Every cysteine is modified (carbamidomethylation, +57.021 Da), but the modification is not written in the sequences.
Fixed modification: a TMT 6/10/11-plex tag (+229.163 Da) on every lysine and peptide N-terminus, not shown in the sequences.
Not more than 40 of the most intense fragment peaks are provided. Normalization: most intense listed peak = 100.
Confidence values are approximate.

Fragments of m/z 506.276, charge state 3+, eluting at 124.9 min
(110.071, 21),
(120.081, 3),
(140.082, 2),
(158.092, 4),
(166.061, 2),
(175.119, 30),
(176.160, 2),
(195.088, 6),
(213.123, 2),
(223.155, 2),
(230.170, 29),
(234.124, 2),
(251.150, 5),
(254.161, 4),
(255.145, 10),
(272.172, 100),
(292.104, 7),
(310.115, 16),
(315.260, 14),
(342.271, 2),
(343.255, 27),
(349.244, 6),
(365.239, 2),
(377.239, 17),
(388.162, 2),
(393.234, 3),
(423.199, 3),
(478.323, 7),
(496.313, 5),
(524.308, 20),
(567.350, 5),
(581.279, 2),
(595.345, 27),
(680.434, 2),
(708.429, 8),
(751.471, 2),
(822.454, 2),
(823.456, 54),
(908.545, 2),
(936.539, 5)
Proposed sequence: FFALDLHGDPR (very strong, 99%)
PTMs: only the fixed ones
Elemental formula: C68[13C]4H106N17[15N]O18
Calculated monoisotopic mass: 1515.8037 Da
Backbone bonds with an ion: 8 of 10
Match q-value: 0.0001
Measured neutral mass: 1515.806 Da
Peak identities: 272.17 -> y2, 823.46 -> b5, 175.12 -> y1, 230.17 -> intact tag, 595.35 -> b3, 110.07 -> immonium H, 524.31 -> b2, 377.24 -> b1, 310.12 -> internal-HGD, 255.15 -> y2-NH3, 708.43 -> b4, 349.24 -> a1, 195.09 -> internal-HG, 251.15 -> internal-LH, 496.31 -> a2, 936.54 -> b6, 567.35 -> a3, 254.16 -> y2-H2O, 158.09 -> y1-NH3, 423.20 -> internal-DLHG, 120.08 -> immonium F, 680.43 -> a4, 223.16 -> internal-LH-CO, 908.55 -> a6, 581.28 -> y5

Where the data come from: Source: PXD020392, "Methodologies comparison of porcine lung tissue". Derived from Sus scrofa domesticus. The study compares lung proteomes of control pigs and pigs that breathed hydrogen sulfide, using this as a test case for MS2, SPS-MS3 and real-time-search MS3 acquisition of TMT-labelled peptides. All conditions are pooled in one TMT 11-plex, so each run holds a mix of control and H2S samples and differs only in acquisition method. Experimental condition: material: lung tissue; tmt mix: control and hydrogen sulfide inhalation lung samples; fraction: fraction 4. The proteins had been digested by trypsin. Instrument: Orbitrap Fusion Lumos (fragmentation by HCD).